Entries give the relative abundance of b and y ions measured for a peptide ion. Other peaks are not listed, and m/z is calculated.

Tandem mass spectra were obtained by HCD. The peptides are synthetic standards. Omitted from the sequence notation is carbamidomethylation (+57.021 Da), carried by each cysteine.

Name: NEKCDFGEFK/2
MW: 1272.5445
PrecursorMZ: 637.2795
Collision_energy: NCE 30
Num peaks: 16
147.1128 31 y1
244.0928 22 b2
294.1812 60 y2
372.1878 3 b3
423.2238 2 y3
480.2453 14 y4
515.7368 70 y8++
532.2184 7 b4
580.2581 22 y9++
627.3137 37 y5
647.2454 13 b5
742.3406 24 y6
902.3713 100 y7
980.3778 20 b8
1030.4662 56 y8
1127.4463 10 b9

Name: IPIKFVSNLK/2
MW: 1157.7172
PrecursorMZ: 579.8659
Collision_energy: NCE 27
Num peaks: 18
147.1128 5 y1
211.1441 14 b2
260.1969 2 y2
324.2282 5 b3
418.2554 4 y7++
452.3231 4 b4
461.2718 3 y4
474.7975 5 y8++
523.3239 100 y9++
560.3402 4 y5
599.3915 2 b5
698.4600 1 b6
707.4086 14 y6
835.5036 12 y7
899.5349 2 b8
948.5877 8 y8
1012.6190 3 b9
1045.6405 3 y9

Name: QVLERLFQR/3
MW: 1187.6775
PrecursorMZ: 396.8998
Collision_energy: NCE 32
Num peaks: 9
175.1190 20 y1
303.1775 9 y2
360.2192 20 y5++
424.7405 46 y6++
450.2459 17 y3
481.2825 100 y7++
507.7902 2 b8++
530.8167 16 y8++
563.3300 16 y4

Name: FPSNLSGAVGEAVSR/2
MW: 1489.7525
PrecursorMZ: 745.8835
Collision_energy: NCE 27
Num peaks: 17
245.1284 17 b2
262.1510 6 y2
332.1605 6 b3
432.2565 11 y4
446.2034 11 b4
559.2875 28 b5
618.3206 39 y6
646.3195 6 b6
672.3493 67 y14++
717.3890 28 y7
788.4261 11 y8
845.4476 50 y9
873.4465 11 b9
932.4796 100 y10
1045.5636 22 y11
1159.6066 17 y12
1246.6385 28 y13

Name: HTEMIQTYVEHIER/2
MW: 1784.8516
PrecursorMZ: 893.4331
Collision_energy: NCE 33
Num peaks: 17
175.1190 64 y1
239.1139 100 b2
368.1565 30 b3
417.2456 12 y3
499.1969 48 b4
554.3045 34 y4
612.2810 25 b5
683.3471 25 y5
740.3396 15 b6
782.4155 14 y6
945.4789 45 y7
1046.5265 53 y8
1174.5851 89 y9
1287.6692 59 y10
1418.7097 36 y11
1547.7522 73 y12
1648.7999 44 y13

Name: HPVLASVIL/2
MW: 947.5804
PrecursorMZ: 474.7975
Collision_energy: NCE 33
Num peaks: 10
132.1019 76 y1
235.1190 59 b2
245.1860 58 y2
303.1739 5 b6++
334.1874 14 b3
447.2714 17 b4
518.3085 39 b5
605.3406 92 b6
704.4090 100 b7
817.4930 20 b8